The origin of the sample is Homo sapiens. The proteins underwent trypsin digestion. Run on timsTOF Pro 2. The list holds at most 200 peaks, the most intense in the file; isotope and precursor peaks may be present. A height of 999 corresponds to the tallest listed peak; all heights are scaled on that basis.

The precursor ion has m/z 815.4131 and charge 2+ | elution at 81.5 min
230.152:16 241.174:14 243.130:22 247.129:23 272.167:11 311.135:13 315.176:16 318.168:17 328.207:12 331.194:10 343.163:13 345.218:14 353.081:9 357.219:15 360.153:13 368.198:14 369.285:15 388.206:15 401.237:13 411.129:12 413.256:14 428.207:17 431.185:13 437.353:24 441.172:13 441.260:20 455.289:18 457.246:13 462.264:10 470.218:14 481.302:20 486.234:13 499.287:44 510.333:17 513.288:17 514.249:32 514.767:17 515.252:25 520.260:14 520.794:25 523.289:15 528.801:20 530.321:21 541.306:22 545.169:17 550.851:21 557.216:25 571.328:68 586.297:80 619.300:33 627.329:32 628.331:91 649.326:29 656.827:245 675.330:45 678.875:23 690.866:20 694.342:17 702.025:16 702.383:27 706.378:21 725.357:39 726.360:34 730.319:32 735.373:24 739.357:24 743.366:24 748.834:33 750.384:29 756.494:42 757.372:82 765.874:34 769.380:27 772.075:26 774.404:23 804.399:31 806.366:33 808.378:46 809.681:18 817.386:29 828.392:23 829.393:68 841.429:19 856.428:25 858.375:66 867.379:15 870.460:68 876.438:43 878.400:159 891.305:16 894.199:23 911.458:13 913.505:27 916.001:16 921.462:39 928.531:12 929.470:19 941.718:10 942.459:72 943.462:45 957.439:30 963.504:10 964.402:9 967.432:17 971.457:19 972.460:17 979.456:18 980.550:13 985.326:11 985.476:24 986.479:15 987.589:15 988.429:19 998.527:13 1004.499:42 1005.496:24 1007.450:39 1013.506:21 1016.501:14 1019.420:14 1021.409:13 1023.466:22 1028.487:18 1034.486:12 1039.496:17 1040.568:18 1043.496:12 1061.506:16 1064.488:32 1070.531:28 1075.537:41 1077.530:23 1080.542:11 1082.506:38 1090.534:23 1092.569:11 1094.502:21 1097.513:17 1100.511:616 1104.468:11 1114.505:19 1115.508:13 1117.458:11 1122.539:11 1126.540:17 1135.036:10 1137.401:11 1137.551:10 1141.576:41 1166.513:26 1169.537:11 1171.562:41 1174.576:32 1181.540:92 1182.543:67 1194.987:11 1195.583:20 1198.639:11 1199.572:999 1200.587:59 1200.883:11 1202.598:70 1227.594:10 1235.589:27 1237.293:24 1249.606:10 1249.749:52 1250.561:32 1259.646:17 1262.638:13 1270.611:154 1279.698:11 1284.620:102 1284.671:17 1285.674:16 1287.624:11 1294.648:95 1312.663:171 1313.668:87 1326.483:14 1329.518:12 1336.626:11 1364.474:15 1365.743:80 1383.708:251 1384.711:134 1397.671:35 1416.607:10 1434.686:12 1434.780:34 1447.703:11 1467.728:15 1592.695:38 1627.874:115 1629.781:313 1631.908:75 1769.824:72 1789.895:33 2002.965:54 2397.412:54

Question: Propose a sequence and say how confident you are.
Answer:
- IEQKEELDDVIALD [very high, 99%]

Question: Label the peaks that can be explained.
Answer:
m/z 247.129: y2+ +LD
m/z 318.168: y3+ +A
m/z 530.321: y5+ +VI
m/z 1259.646: y11+
m/z 694.342: y12++ +Q
m/z 243.130: b2+ +IE
m/z 499.287: b4+ +QK
m/z 628.331: b5+ +E
m/z 757.372: b6+ +E
m/z 870.460: b7+ +L
m/z 985.476: b8+ +D
m/z 1100.511: b9+ +D
m/z 1199.572: b10+ +V
m/z 1312.663: b11+ +I
m/z 656.827: b11++
m/z 1383.708: b12+ +A
m/z 627.329: y6-H2O+
m/z 739.357: b6-H2O+
m/z 1082.506: b9-H2O+
m/z 1294.648: b11-H2O+
m/z 1284.671: a11+
m/z 986.479: b8+ 13C
m/z 1285.674: a11+ 13C
m/z 1313.668: b11+ 13C
m/z 1384.711: b12+ 13C

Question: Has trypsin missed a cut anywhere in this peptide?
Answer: 1, C-terminal to K4.

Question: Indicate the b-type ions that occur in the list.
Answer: b2, b4, b5, b6, b7, b8, b9, b10, b11 and b12.

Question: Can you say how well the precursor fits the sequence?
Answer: Computed m/z 815.4145, giving -1.7 ppm error.

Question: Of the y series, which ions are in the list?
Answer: y2, y3, y5, y11 and y12.